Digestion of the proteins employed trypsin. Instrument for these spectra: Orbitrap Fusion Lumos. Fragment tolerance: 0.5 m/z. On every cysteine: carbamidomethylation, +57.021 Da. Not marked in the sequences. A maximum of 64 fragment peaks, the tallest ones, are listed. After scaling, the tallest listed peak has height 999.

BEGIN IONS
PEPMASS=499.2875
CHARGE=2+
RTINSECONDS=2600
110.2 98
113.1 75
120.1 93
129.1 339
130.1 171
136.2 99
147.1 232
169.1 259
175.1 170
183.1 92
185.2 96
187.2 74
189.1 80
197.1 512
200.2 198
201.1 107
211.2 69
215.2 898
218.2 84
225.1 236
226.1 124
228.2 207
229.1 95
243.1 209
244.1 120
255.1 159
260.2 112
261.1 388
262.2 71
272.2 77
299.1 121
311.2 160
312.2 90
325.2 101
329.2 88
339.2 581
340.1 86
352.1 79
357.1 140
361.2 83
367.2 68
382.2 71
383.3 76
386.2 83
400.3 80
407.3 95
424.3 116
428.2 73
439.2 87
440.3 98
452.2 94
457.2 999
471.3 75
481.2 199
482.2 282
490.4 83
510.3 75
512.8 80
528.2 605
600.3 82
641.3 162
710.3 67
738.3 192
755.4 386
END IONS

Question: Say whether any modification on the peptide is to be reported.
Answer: No modification to report.

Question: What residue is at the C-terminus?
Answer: It is lysine (K).

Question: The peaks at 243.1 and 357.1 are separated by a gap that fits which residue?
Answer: Observed difference: 114.0. Matching residue: asparagine (N). Residue mass: 114.0.

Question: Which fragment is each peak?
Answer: 147.1 (y1 +K), 261.1 (y2 +N), 457.2 (y4 +PV), 528.2 (y5 +A), 641.3 (y6 +L), 755.4 (y7 +N), 243.1 (b2 +EI), 357.1 (b3 +N), 129.1 (y1-H2O), 440.3 (y4-NH3), 510.3 (y5-H2O), 225.1 (b2-H2O), 339.2 (b3-H2O), 452.2 (b4-H2O), 215.2 (a2), 329.2 (a3), 490.4 (prec-H2O++)

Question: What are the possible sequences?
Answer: EINLAPVNK 99%